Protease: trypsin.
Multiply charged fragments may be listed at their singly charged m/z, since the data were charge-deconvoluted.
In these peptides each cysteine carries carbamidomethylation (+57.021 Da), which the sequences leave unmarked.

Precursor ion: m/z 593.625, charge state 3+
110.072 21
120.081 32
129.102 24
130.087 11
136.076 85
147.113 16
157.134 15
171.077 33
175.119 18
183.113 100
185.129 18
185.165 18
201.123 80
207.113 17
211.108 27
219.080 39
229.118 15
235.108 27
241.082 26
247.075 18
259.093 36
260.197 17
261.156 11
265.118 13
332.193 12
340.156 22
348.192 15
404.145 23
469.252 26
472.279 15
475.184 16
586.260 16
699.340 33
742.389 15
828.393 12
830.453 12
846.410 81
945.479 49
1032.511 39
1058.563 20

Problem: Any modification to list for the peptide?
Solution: No, there is none to report.

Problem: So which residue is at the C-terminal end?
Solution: Lysine, K.

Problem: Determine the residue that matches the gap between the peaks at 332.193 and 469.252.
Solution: Gap 137.059: histidine (H), residue mass 137.059.

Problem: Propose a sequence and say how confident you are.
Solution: {"EVEEYALVFTEHANK": 0.99}

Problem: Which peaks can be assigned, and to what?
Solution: 110.072 H immonium, 120.081 F immonium, 129.102 y1-H2O, 130.087 y1-NH3, 136.076 Y immonium, 147.113 y1, 157.134 int(AL-CO), 185.129 int(AL), 201.123 a2, 207.113 int(YA-CO), 211.108 b2-H2O, 229.118 b2, 235.108 int(YA), 241.082 int(EE-H2O), 259.093 int(EE), 261.156 y2, 332.193 y3, 348.192 int(YAL), 469.252 y4, 699.340 y6, 828.393 y7-H2O, 846.410 y7, 945.479 y8, 1058.563 y9

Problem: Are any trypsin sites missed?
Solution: None.

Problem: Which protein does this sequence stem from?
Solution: Catenin alpha isoform X1 (LOC118280978, A0A9R0DZA4, Spodoptera frugiperda), residues 421 to 435 (shared; other genes: 2).